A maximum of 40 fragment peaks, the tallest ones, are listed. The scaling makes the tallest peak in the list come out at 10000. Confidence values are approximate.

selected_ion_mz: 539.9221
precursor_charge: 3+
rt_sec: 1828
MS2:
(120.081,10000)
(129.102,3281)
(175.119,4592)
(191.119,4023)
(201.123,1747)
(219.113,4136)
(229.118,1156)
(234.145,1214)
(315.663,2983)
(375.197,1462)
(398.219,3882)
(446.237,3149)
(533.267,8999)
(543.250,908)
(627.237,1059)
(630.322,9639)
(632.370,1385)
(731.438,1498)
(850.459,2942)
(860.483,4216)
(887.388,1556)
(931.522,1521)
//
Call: FLHSETGDTPSAAER, high
PTMs: none
Monoisotopic mass: 1616.7431 Da
Precursor mass error: +0.9 ppm
Explained intensity: 63%
Bond coverage: 7 of 14
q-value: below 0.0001
Observed mass: 1616.744 Da
Stretches of unproven order: F1-H3, S4-D8, A13-E14
Annotated peaks: imm F 120.081, y1 175.119, y6 2+ 315.663, y3 375.197, b3 398.219, y4 446.237, y5 533.267, b10 2+ 543.250, y6 630.322, b8 887.388

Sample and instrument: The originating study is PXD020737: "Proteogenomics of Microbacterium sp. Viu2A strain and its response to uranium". Material from Microbacterium sp. was analysed. Experimental condition: strain: Viu2A. Proteins were digested with trypsin. Acquired on Q Exactive HF.